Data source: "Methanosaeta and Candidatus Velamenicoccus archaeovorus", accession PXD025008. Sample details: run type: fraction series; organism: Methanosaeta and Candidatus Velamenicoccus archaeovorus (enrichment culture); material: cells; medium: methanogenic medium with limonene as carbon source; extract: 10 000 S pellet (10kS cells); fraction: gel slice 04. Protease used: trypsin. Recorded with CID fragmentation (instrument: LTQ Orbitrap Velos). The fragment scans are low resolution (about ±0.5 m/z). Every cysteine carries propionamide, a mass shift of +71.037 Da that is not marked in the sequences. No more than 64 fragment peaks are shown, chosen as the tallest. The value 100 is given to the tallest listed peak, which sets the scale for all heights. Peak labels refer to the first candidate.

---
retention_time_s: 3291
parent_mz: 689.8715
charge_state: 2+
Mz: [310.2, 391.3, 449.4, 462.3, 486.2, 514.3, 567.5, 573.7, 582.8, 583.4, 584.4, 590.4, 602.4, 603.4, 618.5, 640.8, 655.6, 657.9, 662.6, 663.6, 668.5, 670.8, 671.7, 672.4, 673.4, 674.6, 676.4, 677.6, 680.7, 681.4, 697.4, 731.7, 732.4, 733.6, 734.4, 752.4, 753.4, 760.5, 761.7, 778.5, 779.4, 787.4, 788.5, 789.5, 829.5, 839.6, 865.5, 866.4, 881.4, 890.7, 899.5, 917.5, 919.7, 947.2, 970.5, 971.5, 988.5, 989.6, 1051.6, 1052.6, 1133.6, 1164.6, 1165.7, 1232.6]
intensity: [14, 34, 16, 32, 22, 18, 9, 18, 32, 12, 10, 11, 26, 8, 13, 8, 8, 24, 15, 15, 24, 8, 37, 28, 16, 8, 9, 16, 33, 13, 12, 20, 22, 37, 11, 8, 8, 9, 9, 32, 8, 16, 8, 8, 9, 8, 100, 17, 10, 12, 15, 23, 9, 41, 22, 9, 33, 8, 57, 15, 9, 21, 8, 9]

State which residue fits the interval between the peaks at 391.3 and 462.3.
The residue mass of alanine (A) is 71.0, which matches the gap of 71.0.

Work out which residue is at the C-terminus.
K (lysine).

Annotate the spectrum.
391.3 [y3 +PFK] | 462.3 [y4 +A] | 590.4 [y5 +Q] | 778.5 [y7 +ST] | 865.5 [y8 +S] | 1051.6 [y9 +W] | 1164.6 [y10 +L] | 582.8 [y10++] | 514.3 [b4] | 917.5 [b8] | 988.5 [b9 +A] | 1232.6 [b11 +PF] | 760.5 [y7-H2O] | 310.2 [b3-H2O] | 899.5 [b8-H2O] | 970.5 [b9-H2O] | 680.7 [precursor-H2O++] | 779.4 [y7 iso1] | 866.4 [y8 iso1] | 989.6 [b9 iso1] | 1052.6 [y9 iso1] | 1165.7 [y10 iso1]

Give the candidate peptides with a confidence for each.
ITLWSSTQAPFK, secure

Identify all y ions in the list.
y3, y4, y5, y7, y8, y9 and y10.

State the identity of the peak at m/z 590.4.
The identity of the m/z 590.4 peak is y5: the last 5 residues (QAPFK), charge 1+.